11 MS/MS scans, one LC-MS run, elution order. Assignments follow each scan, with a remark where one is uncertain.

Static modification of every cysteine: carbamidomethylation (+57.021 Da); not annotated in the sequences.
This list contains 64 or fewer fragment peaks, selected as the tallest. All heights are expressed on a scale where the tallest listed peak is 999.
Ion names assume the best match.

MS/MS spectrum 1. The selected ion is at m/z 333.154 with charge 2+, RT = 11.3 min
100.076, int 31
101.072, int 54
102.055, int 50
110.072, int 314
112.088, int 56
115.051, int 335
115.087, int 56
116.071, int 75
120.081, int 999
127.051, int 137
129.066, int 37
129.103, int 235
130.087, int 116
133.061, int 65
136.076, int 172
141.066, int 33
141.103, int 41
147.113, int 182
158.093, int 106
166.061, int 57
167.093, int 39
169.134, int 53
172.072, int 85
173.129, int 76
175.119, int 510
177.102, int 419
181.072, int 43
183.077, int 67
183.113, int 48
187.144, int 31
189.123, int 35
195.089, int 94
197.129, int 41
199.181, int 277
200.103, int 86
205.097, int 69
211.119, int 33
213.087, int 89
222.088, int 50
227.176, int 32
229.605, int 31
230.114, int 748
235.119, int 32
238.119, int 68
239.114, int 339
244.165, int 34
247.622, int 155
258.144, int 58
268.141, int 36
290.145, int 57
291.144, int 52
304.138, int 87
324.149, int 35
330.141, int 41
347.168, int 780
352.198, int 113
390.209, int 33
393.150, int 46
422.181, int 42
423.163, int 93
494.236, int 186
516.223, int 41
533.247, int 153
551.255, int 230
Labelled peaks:
m/z 175.119: y1 +R
m/z 290.145: y2 +D
m/z 347.168: y3 +G
m/z 494.236: y4 +F
m/z 247.622: y4(2+)
m/z 551.255: y5 +G
m/z 115.051: b2 +GG
m/z 172.072: b3 +G
m/z 158.093: y1-17
m/z 330.141: y3-17
m/z 533.247: y5-18
m/z 324.149: p-18(2+)
m/z 177.102: internal GF-28
m/z 205.097: internal GF
m/z 112.088: imm(R-17)
m/z 120.081: imm(F)
Best match: GGGFGDR
Confidence in the match: highly likely
Alternatives: none close

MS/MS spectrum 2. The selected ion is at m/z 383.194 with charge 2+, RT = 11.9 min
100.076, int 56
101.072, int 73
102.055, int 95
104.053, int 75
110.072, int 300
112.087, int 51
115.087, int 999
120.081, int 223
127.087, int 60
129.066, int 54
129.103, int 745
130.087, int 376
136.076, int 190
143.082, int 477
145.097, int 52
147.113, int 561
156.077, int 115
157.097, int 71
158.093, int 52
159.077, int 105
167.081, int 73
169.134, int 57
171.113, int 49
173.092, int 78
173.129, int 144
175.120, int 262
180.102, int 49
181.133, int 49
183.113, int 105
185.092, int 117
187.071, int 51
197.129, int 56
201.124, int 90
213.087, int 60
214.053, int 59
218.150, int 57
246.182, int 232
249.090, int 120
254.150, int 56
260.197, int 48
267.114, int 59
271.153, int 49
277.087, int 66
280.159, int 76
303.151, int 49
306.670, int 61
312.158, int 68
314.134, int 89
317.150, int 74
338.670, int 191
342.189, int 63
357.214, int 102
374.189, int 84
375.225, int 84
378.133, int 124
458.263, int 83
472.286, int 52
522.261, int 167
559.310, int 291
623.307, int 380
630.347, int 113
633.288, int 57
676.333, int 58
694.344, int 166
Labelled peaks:
m/z 147.113: y1 +K
m/z 246.182: y2 +V
m/z 375.225: y3 +E
m/z 522.261: y4 +M(ox)
m/z 623.307: y5 +T
m/z 312.158: y5(2+)
m/z 694.344: y6 +A
m/z 143.082: b2 +AA
m/z 129.103: y1-18
m/z 130.087: y1-17
m/z 357.214: y3-18
m/z 458.263: y4-64
m/z 559.310: y5-64
m/z 280.159: y5-64(2+)
m/z 303.151: y5-18(2+)
m/z 630.347: y6-64
m/z 676.333: y6-18
m/z 338.670: y6-18(2+)
m/z 115.087: a2
m/z 374.189: p-18(2+)
m/z 145.097: internal AT-28
m/z 173.092: internal AT
m/z 249.090: internal TM(ox)
m/z 277.087: internal M(ox)E
m/z 378.133: internal TM(ox)E
m/z 102.055: imm(E)
m/z 104.053: imm(M)
Best match: AATM(ox)EVK
Confidence in the match: almost certain
Alternatives: none close

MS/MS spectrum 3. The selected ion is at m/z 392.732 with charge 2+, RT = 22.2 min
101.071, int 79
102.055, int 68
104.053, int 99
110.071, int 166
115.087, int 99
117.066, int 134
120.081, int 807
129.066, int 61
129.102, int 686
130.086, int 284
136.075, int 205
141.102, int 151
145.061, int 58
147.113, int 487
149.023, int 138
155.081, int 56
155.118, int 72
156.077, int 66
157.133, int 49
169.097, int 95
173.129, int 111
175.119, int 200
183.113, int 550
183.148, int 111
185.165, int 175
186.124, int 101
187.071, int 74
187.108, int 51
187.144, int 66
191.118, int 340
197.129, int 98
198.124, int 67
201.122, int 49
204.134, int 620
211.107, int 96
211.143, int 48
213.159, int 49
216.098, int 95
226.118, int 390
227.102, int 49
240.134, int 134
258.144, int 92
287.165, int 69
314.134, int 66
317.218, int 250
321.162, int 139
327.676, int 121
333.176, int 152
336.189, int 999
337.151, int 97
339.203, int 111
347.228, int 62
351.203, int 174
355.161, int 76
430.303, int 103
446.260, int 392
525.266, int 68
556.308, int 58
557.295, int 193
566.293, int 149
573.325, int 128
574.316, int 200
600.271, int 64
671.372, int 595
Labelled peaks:
m/z 147.113: y1 +K
m/z 333.176: y3 +GE
m/z 446.260: y4 +L
m/z 574.316: y5 +Q
m/z 671.372: y6 +P
m/z 336.189: y6(2+)
m/z 211.143: b2 +LP
m/z 339.203: b3 +Q
m/z 129.102: y1-18
m/z 130.086: y1-17
m/z 258.144: y2-18
m/z 556.308: y5-18
m/z 557.295: y5-17
m/z 327.676: y6-17(2+)
m/z 183.148: a2
m/z 525.266: internal PQLGE
m/z 101.071: imm(Q)
m/z 102.055: imm(E)
Best match: LPQLGEK
Confidence in the match: more likely than not
Alternatives: none close

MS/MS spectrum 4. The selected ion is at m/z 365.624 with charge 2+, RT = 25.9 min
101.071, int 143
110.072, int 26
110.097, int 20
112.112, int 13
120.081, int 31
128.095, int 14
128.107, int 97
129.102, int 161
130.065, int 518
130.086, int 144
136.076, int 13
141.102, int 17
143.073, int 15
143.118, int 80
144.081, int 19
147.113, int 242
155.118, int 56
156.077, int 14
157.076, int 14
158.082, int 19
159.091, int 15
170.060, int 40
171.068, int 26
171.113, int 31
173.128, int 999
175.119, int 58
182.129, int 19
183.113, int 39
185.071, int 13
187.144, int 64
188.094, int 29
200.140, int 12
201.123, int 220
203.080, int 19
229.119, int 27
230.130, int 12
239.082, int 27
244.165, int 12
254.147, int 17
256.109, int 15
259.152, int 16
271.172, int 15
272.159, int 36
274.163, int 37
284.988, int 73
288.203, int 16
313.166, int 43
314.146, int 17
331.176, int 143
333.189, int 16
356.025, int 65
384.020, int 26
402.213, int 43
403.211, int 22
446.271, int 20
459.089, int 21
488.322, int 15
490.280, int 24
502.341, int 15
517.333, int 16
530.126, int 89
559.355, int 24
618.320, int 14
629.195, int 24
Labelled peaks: -
Best match: none found

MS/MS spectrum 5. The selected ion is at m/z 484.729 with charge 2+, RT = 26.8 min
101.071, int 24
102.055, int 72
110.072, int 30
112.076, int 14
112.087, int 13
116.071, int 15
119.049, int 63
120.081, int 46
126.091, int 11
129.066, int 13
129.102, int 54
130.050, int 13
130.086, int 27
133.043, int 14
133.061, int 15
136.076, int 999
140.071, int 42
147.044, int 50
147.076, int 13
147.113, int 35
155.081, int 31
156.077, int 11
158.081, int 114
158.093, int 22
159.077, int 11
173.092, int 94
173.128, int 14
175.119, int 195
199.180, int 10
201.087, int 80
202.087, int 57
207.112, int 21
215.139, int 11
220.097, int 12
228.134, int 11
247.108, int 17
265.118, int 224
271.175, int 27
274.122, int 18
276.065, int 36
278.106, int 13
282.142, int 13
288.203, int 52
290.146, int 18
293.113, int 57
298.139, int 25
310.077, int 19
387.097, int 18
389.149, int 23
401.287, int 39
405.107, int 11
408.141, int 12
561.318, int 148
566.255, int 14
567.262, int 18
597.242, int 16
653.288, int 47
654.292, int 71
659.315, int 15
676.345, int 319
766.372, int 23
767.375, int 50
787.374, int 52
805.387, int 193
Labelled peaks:
m/z 175.119: y1 +R
m/z 288.203: y2 +I
m/z 401.287: y3 +L
m/z 561.318: y4 +C
m/z 676.345: y5 +D
m/z 805.387: y6 +E
m/z 293.113: b2 +YE
m/z 408.141: b3 +D
m/z 158.093: y1-17
m/z 271.175: y2-17
m/z 659.315: y5-17
m/z 787.374: y6-18
m/z 265.118: a2
m/z 274.122: internal CL
m/z 276.065: internal DC
m/z 387.097: internal EDC-18
m/z 389.149: internal DCL
m/z 405.107: internal EDC
m/z 102.055: imm(E)
m/z 112.087: imm(R-17)
m/z 133.043: imm(C(cam))
m/z 136.076: imm(Y)
Best match: YEDCLIR
Confidence in the match: almost certain
Alternatives: none close

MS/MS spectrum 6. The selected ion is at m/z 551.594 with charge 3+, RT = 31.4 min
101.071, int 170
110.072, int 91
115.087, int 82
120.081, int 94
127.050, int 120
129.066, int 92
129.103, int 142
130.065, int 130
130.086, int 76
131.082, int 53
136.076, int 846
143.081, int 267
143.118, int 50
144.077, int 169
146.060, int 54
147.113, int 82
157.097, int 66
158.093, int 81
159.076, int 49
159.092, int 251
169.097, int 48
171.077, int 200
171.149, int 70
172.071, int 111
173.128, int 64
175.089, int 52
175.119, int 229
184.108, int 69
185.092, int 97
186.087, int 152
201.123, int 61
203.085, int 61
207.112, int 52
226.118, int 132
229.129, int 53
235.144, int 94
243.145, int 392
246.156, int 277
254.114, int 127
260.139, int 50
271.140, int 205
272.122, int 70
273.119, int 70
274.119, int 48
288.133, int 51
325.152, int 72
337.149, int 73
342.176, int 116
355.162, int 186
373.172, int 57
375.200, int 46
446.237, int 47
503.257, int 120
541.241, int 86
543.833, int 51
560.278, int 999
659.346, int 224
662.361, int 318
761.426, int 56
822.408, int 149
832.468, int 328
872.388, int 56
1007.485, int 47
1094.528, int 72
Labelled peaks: -
Best match: no confident match

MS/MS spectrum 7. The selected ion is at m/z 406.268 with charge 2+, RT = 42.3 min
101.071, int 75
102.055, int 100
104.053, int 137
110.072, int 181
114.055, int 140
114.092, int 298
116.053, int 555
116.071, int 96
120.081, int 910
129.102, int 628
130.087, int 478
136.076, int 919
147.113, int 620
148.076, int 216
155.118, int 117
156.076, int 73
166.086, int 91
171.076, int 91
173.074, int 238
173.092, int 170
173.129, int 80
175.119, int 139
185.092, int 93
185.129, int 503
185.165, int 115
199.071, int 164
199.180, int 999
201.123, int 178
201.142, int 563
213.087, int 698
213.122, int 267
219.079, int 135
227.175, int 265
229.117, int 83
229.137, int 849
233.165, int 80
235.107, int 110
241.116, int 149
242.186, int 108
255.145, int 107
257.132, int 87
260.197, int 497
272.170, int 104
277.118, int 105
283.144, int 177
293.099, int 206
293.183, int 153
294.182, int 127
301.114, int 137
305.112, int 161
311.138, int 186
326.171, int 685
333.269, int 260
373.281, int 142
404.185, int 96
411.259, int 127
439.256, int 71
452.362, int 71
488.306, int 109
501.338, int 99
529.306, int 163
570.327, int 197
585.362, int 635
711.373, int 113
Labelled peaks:
m/z 147.113: y1 +K
m/z 260.197: y2 +L
m/z 373.281: y3 +I
m/z 488.306: y4 +D
m/z 585.362: y5 +P
m/z 293.183: y5(2+)
m/z 227.175: b2 +IL
m/z 439.256: b4 +PD
m/z 129.102: y1-18
m/z 130.087: y1-17
m/z 242.186: y2-18
m/z 199.180: a2
m/z 411.259: a4
m/z 326.171: internal LPD
Best match: ILPDILK
Confidence in the match: more likely than not
Alternatives: none close

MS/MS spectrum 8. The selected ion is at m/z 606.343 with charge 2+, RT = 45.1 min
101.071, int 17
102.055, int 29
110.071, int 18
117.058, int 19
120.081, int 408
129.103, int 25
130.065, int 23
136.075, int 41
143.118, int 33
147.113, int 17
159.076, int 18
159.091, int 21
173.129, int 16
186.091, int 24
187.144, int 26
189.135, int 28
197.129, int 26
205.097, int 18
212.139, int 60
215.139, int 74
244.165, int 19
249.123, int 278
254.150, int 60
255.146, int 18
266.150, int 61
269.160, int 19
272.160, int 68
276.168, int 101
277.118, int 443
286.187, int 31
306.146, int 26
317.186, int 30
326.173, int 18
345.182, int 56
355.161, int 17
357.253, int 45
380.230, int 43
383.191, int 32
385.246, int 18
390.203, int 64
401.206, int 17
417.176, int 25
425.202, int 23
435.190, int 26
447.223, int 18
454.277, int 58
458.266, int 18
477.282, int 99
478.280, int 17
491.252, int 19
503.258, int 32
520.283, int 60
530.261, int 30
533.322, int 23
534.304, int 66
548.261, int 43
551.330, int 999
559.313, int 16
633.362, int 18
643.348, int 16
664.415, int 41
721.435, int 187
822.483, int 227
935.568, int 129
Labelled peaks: -
Best match: unassigned

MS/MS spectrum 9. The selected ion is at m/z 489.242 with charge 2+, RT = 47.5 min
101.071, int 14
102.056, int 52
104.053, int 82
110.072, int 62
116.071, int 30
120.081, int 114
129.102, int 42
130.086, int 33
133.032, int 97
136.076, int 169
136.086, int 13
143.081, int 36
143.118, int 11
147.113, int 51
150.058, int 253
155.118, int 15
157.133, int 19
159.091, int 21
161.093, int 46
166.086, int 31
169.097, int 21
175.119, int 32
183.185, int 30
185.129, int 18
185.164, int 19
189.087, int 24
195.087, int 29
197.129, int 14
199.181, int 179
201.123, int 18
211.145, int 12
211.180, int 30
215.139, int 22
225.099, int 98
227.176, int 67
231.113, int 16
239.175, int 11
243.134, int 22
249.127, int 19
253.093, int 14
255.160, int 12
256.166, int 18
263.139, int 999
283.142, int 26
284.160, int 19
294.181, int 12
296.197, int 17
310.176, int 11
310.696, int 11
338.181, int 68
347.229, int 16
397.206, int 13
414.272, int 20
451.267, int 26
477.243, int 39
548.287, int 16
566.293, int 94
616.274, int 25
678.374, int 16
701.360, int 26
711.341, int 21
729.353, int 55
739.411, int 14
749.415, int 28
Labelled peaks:
m/z 175.119: y1 +R
m/z 338.181: y2 +Y
m/z 616.274: y4 +DY
m/z 729.353: y5 +L
m/z 249.127: b2 +TF
m/z 477.243: b4 +LD
m/z 711.341: y5-18
m/z 231.113: b2-18
m/z 120.081: imm(F)
m/z 136.076: imm(Y)
Best match: TFLDYYR
Confidence in the match: almost certain
Alternatives: none close

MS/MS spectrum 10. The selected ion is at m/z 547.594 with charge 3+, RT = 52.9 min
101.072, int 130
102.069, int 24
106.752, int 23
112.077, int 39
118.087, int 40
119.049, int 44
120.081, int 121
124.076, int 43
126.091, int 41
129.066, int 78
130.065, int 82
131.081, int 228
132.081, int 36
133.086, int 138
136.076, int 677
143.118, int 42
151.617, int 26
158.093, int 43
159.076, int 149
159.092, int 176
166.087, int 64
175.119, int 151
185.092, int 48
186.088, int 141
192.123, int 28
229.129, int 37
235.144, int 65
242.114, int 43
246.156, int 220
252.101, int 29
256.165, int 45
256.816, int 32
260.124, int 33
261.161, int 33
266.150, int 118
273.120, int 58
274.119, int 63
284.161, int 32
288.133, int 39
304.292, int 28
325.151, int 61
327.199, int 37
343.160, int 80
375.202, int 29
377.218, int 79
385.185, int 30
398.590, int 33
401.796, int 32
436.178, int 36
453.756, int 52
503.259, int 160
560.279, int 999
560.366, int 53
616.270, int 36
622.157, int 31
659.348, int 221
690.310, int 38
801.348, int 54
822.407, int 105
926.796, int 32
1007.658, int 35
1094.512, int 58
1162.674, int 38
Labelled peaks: -
Best match: no confident match

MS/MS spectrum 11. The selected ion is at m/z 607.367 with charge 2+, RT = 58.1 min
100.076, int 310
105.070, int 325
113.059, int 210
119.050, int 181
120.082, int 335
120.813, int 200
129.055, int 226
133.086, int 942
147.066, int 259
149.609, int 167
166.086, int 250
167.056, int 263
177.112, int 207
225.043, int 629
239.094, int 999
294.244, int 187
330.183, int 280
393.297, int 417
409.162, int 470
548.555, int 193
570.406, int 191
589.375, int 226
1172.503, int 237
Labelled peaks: -
Best match: unidentified

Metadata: The sample was prepared from Homo sapiens. Conditions of this sample: strain: SH-SY5Y; material: cells; genotype: TurboID-TDP43 wild type; extract: streptavidin pull-down. The proteins were cleaved with trypsin. MS2 spectra: HCD, acquired on Q Exactive.